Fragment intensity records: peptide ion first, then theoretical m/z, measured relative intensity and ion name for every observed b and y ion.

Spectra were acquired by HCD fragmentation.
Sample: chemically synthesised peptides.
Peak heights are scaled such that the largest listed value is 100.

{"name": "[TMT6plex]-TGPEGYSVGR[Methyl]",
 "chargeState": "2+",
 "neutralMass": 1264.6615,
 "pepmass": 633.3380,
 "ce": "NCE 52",
 "ions": [[189.135, 100, "y1"], [246.156, 15, "y2"], [331.218, 47, "b1"], [345.224, 13, "y3"], [388.239, 61, "b2"], [432.257, 8, "y4"], [485.292, 3, "b3"], [595.320, 4, "y5"], [614.335, 27, "b4"], [652.341, 15, "y6"], [671.356, 42, "b5"], [781.384, 3, "y7"], [834.419, 8, "b6"], [878.437, 2, "y8"], [921.452, 3, "b7"], [935.458, 3, "y9"]]}

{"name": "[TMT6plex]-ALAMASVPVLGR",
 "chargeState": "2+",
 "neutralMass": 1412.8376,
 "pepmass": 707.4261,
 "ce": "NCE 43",
 "ions": [[175.119, 48, "y1"], [232.140, 14, "y2"], [301.207, 100, "b1"], [345.224, 13, "y3"], [414.291, 53, "b2"], [444.293, 3, "y4"], [485.328, 54, "b3"], [541.346, 35, "y5"], [616.369, 31, "b4"], [640.414, 6, "y6"], [687.406, 29, "b5"], [727.446, 8, "y7"], [774.438, 38, "b6"], [798.483, 11, "y8"], [873.507, 10, "b7"], [929.524, 11, "y9"], [1000.561, 15, "y10"], [1113.645, 12, "y11"]]}

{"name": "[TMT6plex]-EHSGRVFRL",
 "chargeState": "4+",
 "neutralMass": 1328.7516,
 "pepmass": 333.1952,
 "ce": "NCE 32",
 "ions": [[132.102, 3, "y1"], [248.639, 16, "b2++"], [266.147, 2, "b5+++"], [288.203, 7, "y2"], [292.156, 4, "b3++"], [320.666, 4, "b4++"], [324.523, 7, "y8+++"], [345.724, 1, "y5++"], [348.193, 3, "b7+++"], [359.213, 100, "b1"], [374.235, 16, "y6++"], [398.717, 2, "b5++"], [400.226, 7, "b8+++"], [417.751, 68, "y7++"], [435.271, 19, "y3"], [486.280, 6, "y8++"], [496.272, 6, "b2"], [521.785, 1, "b7++"], [534.340, 12, "y4"]]}

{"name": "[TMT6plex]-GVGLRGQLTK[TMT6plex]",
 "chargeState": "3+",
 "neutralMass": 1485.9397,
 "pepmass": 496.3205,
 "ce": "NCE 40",
 "ions": [[239.165, 3, "y2++"], [287.192, 20, "b1"], [356.737, 21, "b5++"], [376.276, 63, "y1"], [385.248, 7, "b6++"], [386.260, 26, "b2"], [443.282, 78, "b3"], [449.277, 13, "b7++"], [466.298, 3, "y6++"], [477.323, 100, "y2"], [505.819, 8, "b8++"], [522.840, 2, "y7++"], [551.351, 13, "y8++"], [556.366, 53, "b4"], [590.407, 46, "y3"], [600.885, 7, "y9++"], [712.467, 2, "b5"], [718.466, 9, "y4"], [769.488, 13, "b6"], [775.488, 38, "y5"], [897.547, 5, "b7"], [1010.631, 2, "b8"], [1111.678, 4, "b9"]]}

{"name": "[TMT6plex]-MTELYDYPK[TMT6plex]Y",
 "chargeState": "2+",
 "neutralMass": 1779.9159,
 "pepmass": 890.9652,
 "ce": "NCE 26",
 "ions": [[361.211, 9, "b1"], [462.258, 5, "b2"], [591.301, 20, "b3"], [636.392, 31, "y3"], [704.385, 18, "b4"], [799.455, 82, "y4"], [800.428, 43, "b9++"], [867.448, 13, "b5"], [914.482, 17, "y5"], [982.475, 100, "b6"], [1077.545, 22, "y6"], [1145.539, 32, "b7"], [1190.630, 16, "y7"], [1420.720, 17, "y9"]]}

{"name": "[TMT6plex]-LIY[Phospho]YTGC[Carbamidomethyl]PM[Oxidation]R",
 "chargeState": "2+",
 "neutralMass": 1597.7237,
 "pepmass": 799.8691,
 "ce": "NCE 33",
 "ions": [[175.119, 55, "y1"], [343.254, 100, "b1"], [419.207, 16, "y3"], [456.338, 51, "b2"], [579.238, 4, "y4"], [636.259, 8, "y5"], [699.368, 22, "b3"], [862.431, 15, "b4"], [900.370, 4, "y7"], [963.479, 10, "b5"], [1020.500, 14, "b6"], [1143.400, 6, "y8"], [1180.531, 46, "b7"], [1256.484, 11, "y9"], [1424.619, 7, "b9"]]}

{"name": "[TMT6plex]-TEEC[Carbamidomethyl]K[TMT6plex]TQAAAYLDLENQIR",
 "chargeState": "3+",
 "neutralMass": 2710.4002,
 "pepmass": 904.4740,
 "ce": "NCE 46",
 "ions": [[175.119, 96, "y1"], [288.203, 21, "y2"], [331.218, 45, "b1"], [416.262, 17, "y3"], [460.260, 52, "b2"], [530.305, 62, "y4"], [553.799, 21, "b5++"], [589.303, 39, "b3"], [604.323, 24, "b6++"], [659.347, 24, "y5"], [668.353, 70, "b7++"], [703.871, 53, "b8++"], [739.390, 44, "b9++"], [749.334, 26, "b4"], [772.431, 100, "y6"], [774.908, 29, "b10++"], [856.440, 8, "b11++"], [887.458, 16, "y7"], [970.495, 9, "b13++"], [1234.643, 8, "y10"]]}

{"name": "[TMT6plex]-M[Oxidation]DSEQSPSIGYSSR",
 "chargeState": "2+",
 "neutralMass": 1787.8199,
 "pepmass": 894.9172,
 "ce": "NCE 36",
 "ions": [[175.119, 31, "y1"], [262.151, 5, "y2"], [349.183, 7, "y3"], [377.206, 7, "b1"], [492.233, 22, "b2"], [569.268, 29, "y5"], [579.265, 4, "b3"], [682.352, 6, "y6"], [708.307, 13, "b4"], [836.366, 7, "b5"], [866.437, 67, "y8"], [923.398, 19, "b6"], [953.469, 37, "y9"], [1081.527, 38, "y10"], [1107.483, 4, "b8"], [1210.570, 20, "y11"], [1297.602, 100, "y12"], [1412.629, 40, "y13"]]}

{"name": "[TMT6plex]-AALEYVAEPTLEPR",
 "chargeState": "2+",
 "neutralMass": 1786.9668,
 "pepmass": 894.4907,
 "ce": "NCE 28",
 "ions": [[175.119, 5, "y1"], [272.172, 100, "y2"], [301.207, 26, "b1"], [372.244, 31, "b2"], [401.214, 4, "y3"], [485.328, 25, "b3"], [514.298, 3, "y4"], [614.371, 37, "b4"], [712.399, 67, "y6"], [777.434, 24, "b5"], [841.441, 9, "y7"], [876.503, 36, "b6"], [912.479, 28, "y8"], [947.540, 20, "b7"], [1011.547, 16, "y9"], [1076.583, 59, "b8"], [1174.610, 22, "y10"], [1274.683, 2, "b10"], [1303.653, 15, "y11"], [1387.767, 2, "b11"], [1416.737, 11, "y12"], [1487.774, 10, "y13"], [1516.810, 19, "b12"]]}

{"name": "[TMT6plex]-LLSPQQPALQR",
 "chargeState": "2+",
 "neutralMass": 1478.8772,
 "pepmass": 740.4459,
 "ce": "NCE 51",
 "ions": [[175.119, 54, "y1"], [303.178, 8, "y2"], [343.254, 100, "b1"], [416.262, 5, "y3"], [456.338, 57, "b2"], [487.299, 3, "y4"], [543.370, 74, "b3"], [584.352, 16, "y5"], [640.423, 1, "b4"], [712.410, 2, "y6"], [768.482, 10, "b5"], [840.469, 1, "y7"], [896.540, 3, "b6"], [937.521, 4, "y8"], [1024.553, 2, "y9"], [1137.637, 1, "y10"]]}

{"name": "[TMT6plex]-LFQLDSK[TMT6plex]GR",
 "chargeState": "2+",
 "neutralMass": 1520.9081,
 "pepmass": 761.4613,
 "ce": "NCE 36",
 "ions": [[175.119, 26, "y1"], [232.140, 6, "y2"], [338.719, 13, "y4++"], [343.254, 66, "b1"], [396.232, 4, "y5++"], [490.323, 25, "b2"], [590.338, 13, "y8++"], [618.381, 31, "b3"], [645.895, 5, "b7++"], [674.405, 10, "b8++"], [676.430, 100, "y4"], [791.457, 14, "y5"], [846.492, 77, "b5"], [904.541, 17, "y6"], [1032.600, 21, "y7"], [1179.668, 58, "y8"]]}

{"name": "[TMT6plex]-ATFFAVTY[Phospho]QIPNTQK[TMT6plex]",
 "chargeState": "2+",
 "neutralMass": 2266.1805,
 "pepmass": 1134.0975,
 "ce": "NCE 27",
 "ions": [[301.207, 10, "b1"], [376.276, 26, "y1"], [402.255, 10, "b2"], [504.334, 7, "y2"], [549.323, 13, "b3"], [605.382, 9, "y3"], [696.392, 22, "b4"], [767.429, 26, "b5"], [816.478, 100, "y5"], [866.497, 29, "b6"], [929.562, 11, "y6"], [967.545, 6, "b7"], [1057.620, 6, "y7"], [1300.650, 9, "y8"], [1338.633, 12, "b9"], [1401.698, 19, "y9"], [1451.717, 45, "b10"], [1500.766, 13, "y10"], [1571.803, 10, "y11"]]}

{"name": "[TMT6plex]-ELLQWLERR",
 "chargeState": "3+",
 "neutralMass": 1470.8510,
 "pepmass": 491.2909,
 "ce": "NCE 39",
 "ions": [[166.114, 72, "y2++"], [175.119, 56, "y1"], [230.635, 3, "y3++"], [287.177, 5, "y4++"], [331.220, 17, "y2"], [359.213, 42, "b1"], [380.217, 10, "y5++"], [444.246, 10, "y6++"], [460.263, 8, "y3"], [472.297, 100, "b2"], [500.788, 6, "y7++"], [557.330, 28, "y8++"], [573.347, 10, "y4"], [585.381, 67, "b3"], [649.377, 13, "b8++"], [713.440, 50, "b4"], [759.426, 8, "y5"], [887.485, 2, "y6"], [899.519, 8, "b5"], [1012.603, 2, "b6"], [1141.646, 5, "b7"]]}

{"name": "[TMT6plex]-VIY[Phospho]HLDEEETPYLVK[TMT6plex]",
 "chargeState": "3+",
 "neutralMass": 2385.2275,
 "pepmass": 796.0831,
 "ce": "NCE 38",
 "ions": [[329.239, 11, "b1"], [376.276, 70, "y1"], [411.709, 67, "b4++"], [424.776, 6, "y5++"], [442.323, 11, "b2"], [468.251, 16, "b5++"], [475.344, 53, "y2"], [525.765, 100, "b6++"], [588.428, 40, "y3"], [590.286, 50, "b7++"], [654.807, 43, "b8++"], [685.352, 15, "b3"], [719.329, 26, "b9++"], [751.492, 20, "y4"], [822.411, 21, "b4"], [848.544, 68, "y5"], [935.495, 6, "b5"], [949.592, 9, "y6"], [1050.522, 8, "b6"], [1078.635, 3, "y7"], [1179.565, 3, "b7"], [1308.607, 3, "b8"], [1437.650, 2, "b9"]]}